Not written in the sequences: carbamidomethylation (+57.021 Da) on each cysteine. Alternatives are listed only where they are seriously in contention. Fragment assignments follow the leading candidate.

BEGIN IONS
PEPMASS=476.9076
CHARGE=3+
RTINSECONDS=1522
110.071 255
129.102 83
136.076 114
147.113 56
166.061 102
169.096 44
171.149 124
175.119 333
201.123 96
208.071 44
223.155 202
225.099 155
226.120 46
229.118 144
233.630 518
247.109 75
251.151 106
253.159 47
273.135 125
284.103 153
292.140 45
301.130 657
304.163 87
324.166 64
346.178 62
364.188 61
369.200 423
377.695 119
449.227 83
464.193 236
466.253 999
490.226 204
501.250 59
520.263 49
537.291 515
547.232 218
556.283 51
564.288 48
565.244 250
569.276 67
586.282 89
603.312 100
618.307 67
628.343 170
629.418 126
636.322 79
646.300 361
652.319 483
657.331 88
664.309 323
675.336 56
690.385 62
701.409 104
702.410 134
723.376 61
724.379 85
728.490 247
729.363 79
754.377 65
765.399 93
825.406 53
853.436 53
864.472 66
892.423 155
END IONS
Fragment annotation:
ion	m/z
y1 +R	175.119
y3 +GH	369.200
y4 +P	466.253
y4^2	233.630
y5 +A	537.291
y6 +D	652.319
y7 +I	765.399
y8 +V	864.472
b2 +YH	301.130
b3 +Y	464.193
b4 +T	565.244
b5 +V	664.309
b7 +ID	892.423
y4-17	449.227
y5-17	520.263
y10-17^2	556.283
b4-18	547.232
b5-18	646.300
a2	273.135
AP internal	169.096
TV internal	201.123
APG internal	226.120
ID internal	229.118
PGH internal	292.140
YTV-18 internal	346.178
YTV internal	364.188
HYTV internal	501.250
imm(H)	110.071
imm(Y)	136.076
Assignment: YHYTVIDAPGHR 99%
Molecular formula: C65H93N19O18
Precursor mass error: +4.5 ppm
Matched intensity: 67%
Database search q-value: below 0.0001
Protein: Elongation factor 1-alpha (TGME49_286420, A0A125YKL3)
Protein positions: 85-96
Species: Toxoplasma gondii
Measured neutral mass: 1427.701 Da
Further peaks fit a co-eluting peptide: DKNVEPAALGEER/3 at m/z 476.58, with y2 304.163, y4 490.226, b5 586.282, y5 603.312, b7 754.377, b8 825.406

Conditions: Species: Toxoplasma gondii ME49. Experimental condition: strain: ME49; extract: in-gel tryptic digest. For digestion, trypsin was used. Instrument = Orbitrap Eclipse.